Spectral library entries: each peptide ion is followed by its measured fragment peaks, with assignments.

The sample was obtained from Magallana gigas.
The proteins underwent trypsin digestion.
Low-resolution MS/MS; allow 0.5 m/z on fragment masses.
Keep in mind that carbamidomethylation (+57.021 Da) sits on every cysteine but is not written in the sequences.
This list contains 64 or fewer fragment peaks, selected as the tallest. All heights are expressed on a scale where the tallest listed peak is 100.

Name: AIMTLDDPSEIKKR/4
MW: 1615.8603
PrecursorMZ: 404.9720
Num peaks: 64
129.11 5
157.14 10 a2 or y1-H2O
185.07 11 b2
201.18 5
229.20 5
231.11 5
233.21 8
242.29 5
251.78 12
261.24 6
276.23 6
286.63 24
299.34 5
312.44 5
316.28 5 b3
323.39 8
325.04 16 y8^3
326.31 5
348.59 5
357.01 6
363.41 22 y9^3
369.12 7
369.83 7
371.66 6
372.41 5
380.61 7
382.65 13
383.49 7
386.31 14
387.32 17
388.31 5
389.55 6
390.27 7
393.07 9
395.49 52
396.34 25
397.56 9
398.41 13
399.03 5
417.28 12 b4
429.39 62 y7^2 or b8^2
434.54 6
445.23 5
448.27 13
464.69 7
466.49 6
472.37 54 b9^2 or y12-H2O^3
478.37 100 y12^3
479.25 6
486.91 43 y8^2
504.12 9
512.45 10
513.40 5
522.36 13
530.02 9
531.26 5
544.40 77 y4
545.32 5 y4+i
548.30 16
561.36 5
568.24 15
580.08 5
645.33 5 b6
651.45 6 y11^2
Reliability: confident

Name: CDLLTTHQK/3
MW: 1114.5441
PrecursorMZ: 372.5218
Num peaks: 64
185.07 6
199.19 3
206.66 3
248.21 3
257.26 9 y4^2 or y2-H2O
258.21 3
259.08 3
275.16 6 y2
276.11 10 b2
279.28 3
288.22 2
298.88 4
307.83 32 y5^2
343.49 3
344.32 3
346.05 4
352.14 6
354.59 17
355.35 15
356.25 6
357.26 4
358.08 7
360.85 83
361.66 5
363.06 7
364.18 27 y6^2
364.92 10
366.70 100 parent-H2O^3
389.21 11 b3
390.34 2 b3+i
407.52 3
408.46 9
412.25 19 y3
413.40 3 y3+i
420.98 40 y7^2
421.83 4
447.70 5
450.88 7
456.11 3
457.06 4
458.17 5
464.67 4
465.38 4
469.47 3
476.45 2
478.45 21 y8^2
479.30 4
483.39 2
485.35 8 b8^2
486.21 5
494.34 6
502.06 8
503.30 2
505.44 3
513.25 10 y4
514.29 4 y4+i
541.01 4
547.38 3
549.90 13
550.82 2
560.33 7
599.38 3
614.37 7 y5
615.33 3 y5+i
Reliability: confident

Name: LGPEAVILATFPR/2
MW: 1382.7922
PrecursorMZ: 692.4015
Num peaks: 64
272.22 15 y2
361.36 9
369.31 38
397.22 14 b4
414.22 11
419.28 55 y3
432.19 10
468.26 16 b5
510.26 8
517.23 8
520.26 49 y4
527.20 15
539.30 8 a6
544.51 29
545.33 12
549.33 8 b6-H2O
567.30 41 b6
591.31 86 y5
592.33 13 y5+i
605.43 8
607.43 76 y11^2
635.65 16
652.46 8 a7
656.66 17
657.44 8
666.52 8
670.20 13
673.47 29
674.39 37
675.31 16
678.47 17
679.73 14
680.42 64 b7
681.42 8 b7+i
682.66 40
683.48 100 parent-H2O^2
704.42 57 y6
705.37 11 y6+i
785.38 12
793.42 60 b8
794.46 12 b8+i
802.07 12
817.46 80 y7
818.50 17 y7+i
856.43 12
864.40 38 b9
865.54 9 b9+i
884.38 14
896.35 9
916.52 51 y8
917.50 13 y8+i
947.48 25 b10-H2O
964.18 9
965.44 34 b10
966.44 11 b10+i
967.48 8
983.39 16
984.40 11
987.48 16 y9
997.43 12
1015.41 30
1016.39 11
1094.55 22 b11-H2O
1095.52 11 b11-H2O+i
Reliability: confident

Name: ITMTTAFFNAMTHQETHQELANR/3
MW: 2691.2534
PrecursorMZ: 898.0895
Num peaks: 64
661.34 9
682.02 10 y11^2
708.32 13
748.48 8 b7-H2O
749.54 13
771.60 11
776.81 7
783.03 11
783.73 14
792.73 8
798.17 21
815.11 8
821.03 23
827.00 68 y21^3
827.73 28
833.62 17 y14^2
845.95 8
854.65 27
857.76 9
860.10 10
860.76 29
861.45 9
863.56 19
871.97 13
872.92 8
875.39 7
877.29 13
878.23 9
879.85 8
880.64 27
881.54 19
882.52 11
883.82 7
886.49 50
887.52 9
889.13 17
890.03 27
955.43 8
960.29 7
964.16 67 y16^2
964.92 17
1016.54 18
1028.70 7 y17-H2O^2
1037.71 100 y17^2
1038.62 52
1040.37 10
1064.79 11
1073.19 89 y18^2
1074.15 44
1098.79 9
1099.72 10
1120.56 7
1123.72 64 y19^2
1124.64 33
1141.43 9
1174.19 46 y20^2
1174.99 21
1175.66 11
1176.50 12
1230.50 7 y21-H2O^2
1239.73 47 y21^2
1240.67 46
1290.34 15 y22^2
1351.66 11
Reliability: confident